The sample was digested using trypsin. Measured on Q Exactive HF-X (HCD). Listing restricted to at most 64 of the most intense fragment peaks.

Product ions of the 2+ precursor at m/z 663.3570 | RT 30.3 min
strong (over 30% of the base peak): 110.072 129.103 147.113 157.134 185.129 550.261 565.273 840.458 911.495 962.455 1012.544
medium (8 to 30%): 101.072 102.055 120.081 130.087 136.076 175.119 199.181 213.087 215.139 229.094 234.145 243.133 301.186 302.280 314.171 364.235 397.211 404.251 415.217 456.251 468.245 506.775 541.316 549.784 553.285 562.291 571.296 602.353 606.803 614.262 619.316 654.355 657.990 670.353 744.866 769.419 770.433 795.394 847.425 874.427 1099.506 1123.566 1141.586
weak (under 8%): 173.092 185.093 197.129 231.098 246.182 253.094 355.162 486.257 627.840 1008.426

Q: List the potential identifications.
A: ALETAAVEHSAVK
Match confidence: 99%

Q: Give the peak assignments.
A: 102.055 imm(E), 110.072 imm(H), 129.103 y1-H2O, 130.087 y1-NH3, 147.113 y1, 157.134 a2, 173.092 int TA, 185.129 b2, 213.087 int ET-H2O, 215.139 int LE-CO, 231.098 int ET, 243.133 int LE, 246.182 y2, 314.171 b3, 397.211 b4-H2O, 404.251 y4, 415.217 b4, 456.251 y9(2+), 468.245 b5-H2O, 486.257 b5, 506.775 y10(2+), 562.291 y11-H2O(2+), 571.296 y11(2+), 627.840 y12(2+), 654.355 parent-H2O(2+), 670.353 y6, 769.419 y7, 840.458 y8, 911.495 y9, 1012.544 y10, 1123.566 y11-H2O, 1141.586 y11

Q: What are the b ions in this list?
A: b2, b3, b4 and b5.

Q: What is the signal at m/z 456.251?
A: The signal at m/z 456.251 corresponds to y9(2+), namely the last 9 residues (AAVEHSAVK), charge 2+.